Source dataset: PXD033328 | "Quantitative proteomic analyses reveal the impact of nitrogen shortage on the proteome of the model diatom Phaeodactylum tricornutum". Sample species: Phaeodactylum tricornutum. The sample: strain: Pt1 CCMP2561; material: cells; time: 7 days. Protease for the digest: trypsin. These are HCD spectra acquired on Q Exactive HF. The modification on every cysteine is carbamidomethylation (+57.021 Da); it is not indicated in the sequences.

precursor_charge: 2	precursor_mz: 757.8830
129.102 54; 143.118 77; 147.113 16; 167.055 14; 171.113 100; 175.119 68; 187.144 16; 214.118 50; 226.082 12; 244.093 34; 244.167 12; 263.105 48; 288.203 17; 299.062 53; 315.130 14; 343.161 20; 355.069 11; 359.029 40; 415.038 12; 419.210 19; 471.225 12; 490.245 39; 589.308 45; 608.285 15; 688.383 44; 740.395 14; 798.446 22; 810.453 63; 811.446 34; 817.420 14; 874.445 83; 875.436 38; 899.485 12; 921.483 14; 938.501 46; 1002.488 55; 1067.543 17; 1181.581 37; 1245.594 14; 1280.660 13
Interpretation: AVVNEQGEVVARPM(+15.99) (confidence 99%)
Modified residues: oxidation on M14
Calculated mass: 1513.7559 Da
Bonds covered: 10 of 13
Fragment annotation: 263.105 (y2), 419.210 (y3), 490.245 (y4), 589.308 (y5), 688.383 (y6), 817.420 (y7), 874.445 (y8), 1002.488 (y9), 1245.594 (y11), 171.113 (b2), 938.501 (y9-CH4SO), 1067.543 (y10-CH4SO), 1280.660 (y12-CH4SO), 143.118 (a2), 214.118 (int(VN)), 226.082 (int(NE-H2O)), 244.093 (int(NE)), 315.130 (int(EQG)), 343.161 (int(VNE))